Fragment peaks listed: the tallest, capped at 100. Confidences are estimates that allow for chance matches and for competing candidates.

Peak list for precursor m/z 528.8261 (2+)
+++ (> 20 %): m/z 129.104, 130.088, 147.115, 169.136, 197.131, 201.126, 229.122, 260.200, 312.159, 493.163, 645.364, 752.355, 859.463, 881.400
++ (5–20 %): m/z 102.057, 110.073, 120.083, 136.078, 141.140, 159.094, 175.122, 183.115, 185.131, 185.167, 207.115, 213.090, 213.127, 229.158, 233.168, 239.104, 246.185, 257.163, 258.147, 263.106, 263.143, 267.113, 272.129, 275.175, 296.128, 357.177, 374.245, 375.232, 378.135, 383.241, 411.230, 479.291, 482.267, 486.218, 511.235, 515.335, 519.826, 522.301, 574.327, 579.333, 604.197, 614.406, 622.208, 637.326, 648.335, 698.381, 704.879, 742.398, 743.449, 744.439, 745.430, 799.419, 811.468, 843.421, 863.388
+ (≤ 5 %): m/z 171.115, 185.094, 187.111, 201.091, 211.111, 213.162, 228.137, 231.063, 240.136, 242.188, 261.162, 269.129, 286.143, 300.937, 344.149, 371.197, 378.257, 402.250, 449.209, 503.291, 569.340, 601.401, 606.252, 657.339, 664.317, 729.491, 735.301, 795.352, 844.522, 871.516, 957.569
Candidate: unknown
Observed mass: 1055.638 Da

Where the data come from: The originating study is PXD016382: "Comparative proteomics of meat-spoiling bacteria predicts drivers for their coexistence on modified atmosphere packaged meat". The sample: material: bacterial cells; medium: meat simulation medium; time: exponential growth phase. The sample was digested using trypsin. MS2 spectra: HCD, acquired on Q Exactive HF-X.